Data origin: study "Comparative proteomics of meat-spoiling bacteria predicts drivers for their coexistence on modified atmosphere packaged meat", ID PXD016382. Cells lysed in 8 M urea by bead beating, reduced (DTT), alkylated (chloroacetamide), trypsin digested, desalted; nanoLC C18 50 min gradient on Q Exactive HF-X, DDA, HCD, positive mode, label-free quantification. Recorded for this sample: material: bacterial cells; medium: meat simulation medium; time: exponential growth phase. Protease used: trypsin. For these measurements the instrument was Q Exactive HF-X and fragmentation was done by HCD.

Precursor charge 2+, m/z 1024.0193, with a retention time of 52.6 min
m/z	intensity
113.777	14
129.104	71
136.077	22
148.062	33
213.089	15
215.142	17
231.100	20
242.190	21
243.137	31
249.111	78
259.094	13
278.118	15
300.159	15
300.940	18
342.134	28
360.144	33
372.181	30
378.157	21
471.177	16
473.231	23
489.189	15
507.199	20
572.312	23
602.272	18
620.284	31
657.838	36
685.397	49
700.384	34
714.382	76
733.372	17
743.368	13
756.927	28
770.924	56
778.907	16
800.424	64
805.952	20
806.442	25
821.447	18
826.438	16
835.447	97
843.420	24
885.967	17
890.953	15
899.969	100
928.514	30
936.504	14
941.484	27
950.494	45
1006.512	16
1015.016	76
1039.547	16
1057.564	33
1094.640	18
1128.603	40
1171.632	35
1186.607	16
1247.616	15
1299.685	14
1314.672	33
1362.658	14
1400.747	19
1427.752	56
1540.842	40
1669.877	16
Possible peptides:
- KLSNEIDKEAGEILEETE (confidence 0.99)
Calculated mass: 2046.0005 Da
Matched intensity: 71%
Backbone bonds with an ion: 13 of 17
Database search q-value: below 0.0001
Taxon: Leuconostoc gelidum
Observed mass: 2046.024 Da
Order taken from the database: K1-L2, S3-E5, G11-E12
Labelled peaks:
148.062  y1
215.142  int EI-CO
231.100  y2-H2O
242.190  b2
243.137  int EI
249.111  y2
259.094  int EE
300.159  int GEI
360.144  y3-H2O
372.181  int LEE
378.157  y3
473.231  int LEET
489.189  y4-H2O
507.199  y4
572.312  b5
602.272  y5-H2O
620.284  y5
657.838  b12^2+
685.397  b6
714.382  b13^2+
733.372  y6
770.924  b14^2+
800.424  b7
826.438  b15-H2O^2+
835.447  b15^2+
899.969  b16^2+
928.514  b8
941.484  b17-H2O^2+
950.494  b17^2+
1015.016  parent-H2O^2+
1039.547  b9-H2O
1057.564  b9
1128.603  b10
1247.616  y11
1314.672  b12
1427.752  b13
1540.842  b14
1669.877  b15